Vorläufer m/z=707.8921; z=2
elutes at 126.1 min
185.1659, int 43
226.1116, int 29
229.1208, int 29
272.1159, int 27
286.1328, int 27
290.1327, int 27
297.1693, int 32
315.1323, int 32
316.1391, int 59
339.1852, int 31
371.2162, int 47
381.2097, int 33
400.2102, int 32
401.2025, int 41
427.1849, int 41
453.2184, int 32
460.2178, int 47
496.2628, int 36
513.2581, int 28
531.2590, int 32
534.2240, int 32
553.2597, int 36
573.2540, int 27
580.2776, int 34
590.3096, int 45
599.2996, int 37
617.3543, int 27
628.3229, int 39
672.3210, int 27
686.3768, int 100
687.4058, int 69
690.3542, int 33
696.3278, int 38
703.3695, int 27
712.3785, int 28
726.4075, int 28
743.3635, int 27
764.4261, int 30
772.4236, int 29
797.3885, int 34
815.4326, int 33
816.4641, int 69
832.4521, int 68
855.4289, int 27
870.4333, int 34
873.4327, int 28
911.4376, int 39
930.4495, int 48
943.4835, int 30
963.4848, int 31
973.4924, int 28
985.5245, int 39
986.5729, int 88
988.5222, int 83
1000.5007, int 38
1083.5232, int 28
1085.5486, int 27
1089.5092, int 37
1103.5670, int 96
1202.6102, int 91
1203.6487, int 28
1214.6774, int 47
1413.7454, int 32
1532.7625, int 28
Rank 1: IVVDGVELTNDLK
Certainty: tentative, 50%
Competing matches: IVVDGVELTNDIK - tentative, 50%
These differ only by I and L, which have the same mass.
Observed mass: 1413.770 Da
Assigned peaks for the first candidate:
185.1659, int 43 a2
226.1116, int 29 unassigned
229.1208, int 29 unassigned
272.1159, int 27 unassigned
286.1328, int 27 unassigned
290.1327, int 27 unassigned
297.1693, int 32 unassigned
315.1323, int 32 unassigned
316.1391, int 59 unassigned
339.1852, int 31 unassigned
371.2162, int 47 unassigned
381.2097, int 33 unassigned
400.2102, int 32 unassigned
401.2025, int 41 unassigned
427.1849, int 41 unassigned
453.2184, int 32 unassigned
460.2178, int 47 unassigned
496.2628, int 36 unassigned
513.2581, int 28 unassigned
531.2590, int 32 unassigned
534.2240, int 32 unassigned
553.2597, int 36 unassigned
573.2540, int 27 unassigned
580.2776, int 34 unassigned
590.3096, int 45 y5
599.2996, int 37 unassigned
617.3543, int 27 unassigned
628.3229, int 39 unassigned
672.3210, int 27 unassigned
686.3768, int 100 y6-NH3
687.4058, int 69 unassigned
690.3542, int 33 unassigned
696.3278, int 38 unassigned
703.3695, int 27 unassigned
712.3785, int 28 b7
726.4075, int 28 unassigned
743.3635, int 27 unassigned
764.4261, int 30 unassigned
772.4236, int 29 unassigned
797.3885, int 34 unassigned
815.4326, int 33 unassigned
816.4641, int 69 unassigned
832.4521, int 68 y7
855.4289, int 27 unassigned
870.4333, int 34 unassigned
873.4327, int 28 unassigned
911.4376, int 39 unassigned
930.4495, int 48 unassigned
943.4835, int 30 unassigned
963.4848, int 31 unassigned
973.4924, int 28 unassigned
985.5245, int 39 unassigned
986.5729, int 88 unassigned
988.5222, int 83 y9
1000.5007, int 38 unassigned
1083.5232, int 28 unassigned
1085.5486, int 27 y10-H2O
1089.5092, int 37 unassigned
1103.5670, int 96 y10
1202.6102, int 91 y11
1203.6487, int 28 unassigned
1214.6774, int 47 unassigned
1413.7454, int 32 unassigned
1532.7625, int 28 unassigned

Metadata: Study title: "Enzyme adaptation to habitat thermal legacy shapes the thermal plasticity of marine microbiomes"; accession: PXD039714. Sediment microbial proteins extracted, stacking SDS-PAGE gel, in-gel trypsin digestion, C18 StageTip desalting, nanoLC C18 (75 µm x 15 cm) on TripleTOF 5600, searched against site metagenomes. The sample: organism: marine sediment microbial community; material: marine sediment proteome. Cleavage enzyme: trypsin. The data come from TripleTOF 5600.